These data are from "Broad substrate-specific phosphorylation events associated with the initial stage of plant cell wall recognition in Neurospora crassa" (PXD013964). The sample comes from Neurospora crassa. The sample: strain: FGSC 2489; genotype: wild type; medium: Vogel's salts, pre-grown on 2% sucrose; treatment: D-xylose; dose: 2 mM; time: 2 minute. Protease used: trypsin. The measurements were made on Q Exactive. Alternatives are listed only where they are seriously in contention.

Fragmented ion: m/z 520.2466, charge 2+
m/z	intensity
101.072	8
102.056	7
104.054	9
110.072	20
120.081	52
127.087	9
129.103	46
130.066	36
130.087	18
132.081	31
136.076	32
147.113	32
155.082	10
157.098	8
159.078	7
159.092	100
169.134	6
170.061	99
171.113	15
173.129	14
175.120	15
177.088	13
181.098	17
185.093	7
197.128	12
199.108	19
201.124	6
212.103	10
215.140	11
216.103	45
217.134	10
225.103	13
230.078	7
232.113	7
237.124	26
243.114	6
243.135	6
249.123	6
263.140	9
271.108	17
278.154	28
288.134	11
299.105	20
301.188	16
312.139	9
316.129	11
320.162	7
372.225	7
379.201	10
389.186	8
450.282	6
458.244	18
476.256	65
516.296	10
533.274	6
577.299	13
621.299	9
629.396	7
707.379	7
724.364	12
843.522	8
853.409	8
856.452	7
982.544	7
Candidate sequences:
1) WEFTPTMK, secure, 99%
PTMs: none | Formula: C49H70N10O13S | Theoretical neutral mass: 1038.4845 Da | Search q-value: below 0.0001 | Source protein: V-type proton ATPase catalytic subunit A (vma-1, P11592) | Taxon: Neurospora crassa | Neutral mass: 1038.479 Da | Residues the ladder does not order: none
Ion assignments: 102.056 (immonium E), 104.054 (immonium M), 120.081 (immonium F), 129.103 (y1-H2O), 130.087 (y1-NH3), 147.113 (y1), 159.092 (immonium W), 278.154 (y2), 288.134 (a2), 316.129 (b2), 379.201 (y3), 458.244 (y4-H2O), 476.256 (y4), 577.299 (y5), 724.364 (y6), 853.409 (y7)